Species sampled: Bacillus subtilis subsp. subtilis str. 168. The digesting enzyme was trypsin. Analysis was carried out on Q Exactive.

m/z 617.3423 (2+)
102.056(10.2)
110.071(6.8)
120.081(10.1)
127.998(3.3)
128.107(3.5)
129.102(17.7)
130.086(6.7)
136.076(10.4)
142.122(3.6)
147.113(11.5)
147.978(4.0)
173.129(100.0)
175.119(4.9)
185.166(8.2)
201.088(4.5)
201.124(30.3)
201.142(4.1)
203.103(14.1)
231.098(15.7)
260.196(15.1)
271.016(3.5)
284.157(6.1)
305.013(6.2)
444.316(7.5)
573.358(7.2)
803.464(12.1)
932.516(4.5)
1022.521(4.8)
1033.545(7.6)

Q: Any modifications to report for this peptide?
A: No, none to report.

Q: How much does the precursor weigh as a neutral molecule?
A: Subtract 1.00728 from the m/z and multiply the result by 2: 1232.670 Da.

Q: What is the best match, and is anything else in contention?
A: SLTEMVEAILK
Match probability: 99%
Close rivals: none

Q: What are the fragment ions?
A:
147.11: y1
260.20: y2
444.32: y4
573.36: y5
803.46: y7
932.52: y8
1033.55: y9
201.12: b2
129.10: y1-H2O
130.09: y1-NH3
284.16: b3-H2O
173.13: a2
201.09: int. EA
203.10: int. TE-CO
231.10: int. TE
102.06: imm(E)

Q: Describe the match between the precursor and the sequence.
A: The mass error is +1.2 ppm, as the calculated m/z is 617.3416.

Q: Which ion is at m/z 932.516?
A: m/z 932.516: y8, the last 8 residues (EMVEAILK), charge 1+.

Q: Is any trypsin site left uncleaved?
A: Missed sites: 0.